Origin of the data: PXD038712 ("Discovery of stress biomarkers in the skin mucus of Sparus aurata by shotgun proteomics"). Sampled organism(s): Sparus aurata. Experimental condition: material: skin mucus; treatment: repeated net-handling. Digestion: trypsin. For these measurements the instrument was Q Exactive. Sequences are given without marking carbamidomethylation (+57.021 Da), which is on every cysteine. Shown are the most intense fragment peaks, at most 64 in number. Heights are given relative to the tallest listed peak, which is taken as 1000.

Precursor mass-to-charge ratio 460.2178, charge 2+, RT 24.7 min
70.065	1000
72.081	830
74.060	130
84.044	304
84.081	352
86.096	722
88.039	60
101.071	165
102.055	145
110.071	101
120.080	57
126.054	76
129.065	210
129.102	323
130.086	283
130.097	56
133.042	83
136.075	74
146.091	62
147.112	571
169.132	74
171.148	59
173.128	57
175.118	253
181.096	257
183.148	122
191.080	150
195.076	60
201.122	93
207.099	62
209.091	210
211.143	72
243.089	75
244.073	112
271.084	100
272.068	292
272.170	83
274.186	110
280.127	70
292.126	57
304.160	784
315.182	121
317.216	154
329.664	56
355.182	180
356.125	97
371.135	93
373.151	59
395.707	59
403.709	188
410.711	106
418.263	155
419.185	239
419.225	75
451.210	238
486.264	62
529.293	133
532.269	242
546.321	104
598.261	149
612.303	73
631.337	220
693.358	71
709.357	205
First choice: QCVIDER
Confidence in the match: 99%
Lower-ranked matches: none
Modifications: only the fixed ones
Formula: C36H62N12O14S
Theoretical neutral mass: 918.4229 Da
Intensity explained: 42%
Backbone bonds with an ion: 5 of 6
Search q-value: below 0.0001
Protein match: RAS related 2 (RRAS2, A0A671UX84)
Residues: 52-58
Annotation:
175.118  y1
304.160  y2
419.185  y3
532.269  y4
631.337  y5
271.084  b2-H2O
272.068  b2-NH3
371.135  b3-NH3
598.261  b5-H2O
101.071  a1
451.210  p-H2O++
72.081  imm. V
84.044  imm. E-H2O
86.096  imm. L/I
88.039  imm. D
102.055  imm. E
133.042  imm. C(cam)